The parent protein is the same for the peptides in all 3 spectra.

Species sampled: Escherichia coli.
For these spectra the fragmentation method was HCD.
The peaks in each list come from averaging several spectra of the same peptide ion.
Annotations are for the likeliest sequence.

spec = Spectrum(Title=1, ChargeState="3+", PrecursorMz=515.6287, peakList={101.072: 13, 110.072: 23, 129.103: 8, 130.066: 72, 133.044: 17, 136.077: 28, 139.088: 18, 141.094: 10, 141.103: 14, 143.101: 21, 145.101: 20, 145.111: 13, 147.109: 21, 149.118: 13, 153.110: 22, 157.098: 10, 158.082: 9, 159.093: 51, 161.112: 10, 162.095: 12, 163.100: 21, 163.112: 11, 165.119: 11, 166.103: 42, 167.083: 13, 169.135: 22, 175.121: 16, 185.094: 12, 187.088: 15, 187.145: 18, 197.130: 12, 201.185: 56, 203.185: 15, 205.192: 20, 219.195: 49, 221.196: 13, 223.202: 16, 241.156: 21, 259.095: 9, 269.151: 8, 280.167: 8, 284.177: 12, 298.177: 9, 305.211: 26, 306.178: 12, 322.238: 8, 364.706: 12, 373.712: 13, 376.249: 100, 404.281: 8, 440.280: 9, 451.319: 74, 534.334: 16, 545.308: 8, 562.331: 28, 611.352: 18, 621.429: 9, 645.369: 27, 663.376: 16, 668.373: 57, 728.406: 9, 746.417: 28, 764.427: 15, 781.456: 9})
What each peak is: 133.044 -> imm(C(cam)) | 159.093 -> imm(W) | 305.211 -> cleaved tag | 306.178 -> y2(2+) | 376.249 -> b1 | 451.319 -> y1 | 534.334 -> a2 | 562.331 -> b2 | 611.352 -> y2 | 645.369 -> b3-H2O | 663.376 -> b3 | 668.373 -> y3 | 746.417 -> b4-H2O | 764.427 -> b4 | 781.456 -> y4
Peptide call: (itraq8)-AWTTLGC(cam)K(itraq8) [0.99]

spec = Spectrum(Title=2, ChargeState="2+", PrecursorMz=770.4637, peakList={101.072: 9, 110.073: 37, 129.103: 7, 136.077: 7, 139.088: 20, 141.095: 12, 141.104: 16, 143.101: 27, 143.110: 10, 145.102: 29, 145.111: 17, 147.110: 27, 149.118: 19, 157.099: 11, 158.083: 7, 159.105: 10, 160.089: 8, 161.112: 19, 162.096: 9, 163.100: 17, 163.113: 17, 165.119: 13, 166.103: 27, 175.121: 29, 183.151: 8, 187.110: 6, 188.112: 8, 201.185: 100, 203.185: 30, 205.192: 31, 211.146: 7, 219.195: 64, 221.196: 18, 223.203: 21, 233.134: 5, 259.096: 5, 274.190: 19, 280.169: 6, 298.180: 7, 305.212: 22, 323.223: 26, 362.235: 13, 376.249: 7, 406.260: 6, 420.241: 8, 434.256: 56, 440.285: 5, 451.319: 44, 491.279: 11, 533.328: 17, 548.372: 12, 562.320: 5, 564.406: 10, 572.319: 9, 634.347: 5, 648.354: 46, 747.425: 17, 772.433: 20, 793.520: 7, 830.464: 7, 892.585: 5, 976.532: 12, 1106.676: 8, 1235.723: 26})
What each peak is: 101.072 -> imm(Q) | 305.212 -> cleaved tag | 406.260 -> a1 | 434.256 -> b1 | 451.319 -> y1 | 533.328 -> b2 | 564.406 -> y2 | 648.354 -> b3 | 747.425 -> b4 | 793.520 -> y4 | 830.464 -> b5-H2O | 892.585 -> y5 | 976.532 -> b6 | 1106.676 -> y7
Peptide call: (itraq8)-EVDVTQLK(itraq8) [0.99]

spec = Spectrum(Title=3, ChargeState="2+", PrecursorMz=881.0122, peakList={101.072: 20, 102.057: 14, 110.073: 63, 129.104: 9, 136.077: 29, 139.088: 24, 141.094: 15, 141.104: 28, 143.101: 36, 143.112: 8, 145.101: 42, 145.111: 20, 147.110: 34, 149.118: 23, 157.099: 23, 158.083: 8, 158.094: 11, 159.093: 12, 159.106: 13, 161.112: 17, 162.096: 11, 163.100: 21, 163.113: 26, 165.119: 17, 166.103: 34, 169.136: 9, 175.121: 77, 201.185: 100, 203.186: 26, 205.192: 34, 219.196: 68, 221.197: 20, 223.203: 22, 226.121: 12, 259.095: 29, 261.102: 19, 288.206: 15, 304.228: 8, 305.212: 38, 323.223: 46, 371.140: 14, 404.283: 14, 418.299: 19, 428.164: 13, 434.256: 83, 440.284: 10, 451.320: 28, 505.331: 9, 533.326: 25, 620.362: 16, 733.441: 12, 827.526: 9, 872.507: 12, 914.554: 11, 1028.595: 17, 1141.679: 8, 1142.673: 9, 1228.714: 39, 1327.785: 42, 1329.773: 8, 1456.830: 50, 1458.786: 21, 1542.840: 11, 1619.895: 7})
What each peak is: 102.057 -> imm(E) | 158.094 -> y1-NH3 | 175.121 -> y1 | 288.206 -> y2 | 305.212 -> cleaved tag | 434.256 -> b1 | 505.331 -> a2 | 533.326 -> b2 | 620.362 -> b3 | 733.441 -> b4 | 827.526 -> y9 | 872.507 -> precursor-NH3(2+) | 914.554 -> y10 | 1028.595 -> y11 | 1141.679 -> y12 | 1142.673 -> y12+i | 1228.714 -> y13 | 1327.785 -> y14
Peptide call: (itraq8)-EVSLNSGAAVLAGLR [0.99]

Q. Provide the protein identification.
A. D-alanine--D-alanine ligase B (ddlB, P07862).

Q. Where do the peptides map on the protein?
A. EVSLNSGAAVLAGLR (17-31), EVDVTQLK (44-51), AWTTLGCK (244-251).

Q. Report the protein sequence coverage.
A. covered=31; length=306 residues; coverage=10%